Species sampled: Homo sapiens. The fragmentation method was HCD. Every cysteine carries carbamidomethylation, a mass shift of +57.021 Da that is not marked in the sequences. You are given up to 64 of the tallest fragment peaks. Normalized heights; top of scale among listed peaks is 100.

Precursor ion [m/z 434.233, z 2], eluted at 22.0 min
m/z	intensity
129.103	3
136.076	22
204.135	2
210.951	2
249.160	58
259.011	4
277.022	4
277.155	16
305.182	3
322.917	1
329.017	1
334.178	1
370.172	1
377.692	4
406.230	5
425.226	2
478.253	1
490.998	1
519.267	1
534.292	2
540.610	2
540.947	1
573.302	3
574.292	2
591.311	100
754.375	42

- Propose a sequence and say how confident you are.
  LYGQTTGK
How sure: confident, 99%

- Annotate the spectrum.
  {"204.135": "y2 +GK", "305.182": "y3 +T", "406.230": "y4 +T", "534.292": "y5 +Q", "591.311": "y6 +G", "754.375": "y7 +Y", "377.692": "y7++", "277.155": "b2 +LY", "334.178": "b3 +G", "129.103": "y1-H2O", "573.302": "y6-H2O", "249.160": "a2", "425.226": "p-H2O++", "136.076": "Imm-Y"}

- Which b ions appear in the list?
  b2 and b3.

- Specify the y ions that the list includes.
  y2, y3, y4, y5, y6 and y7.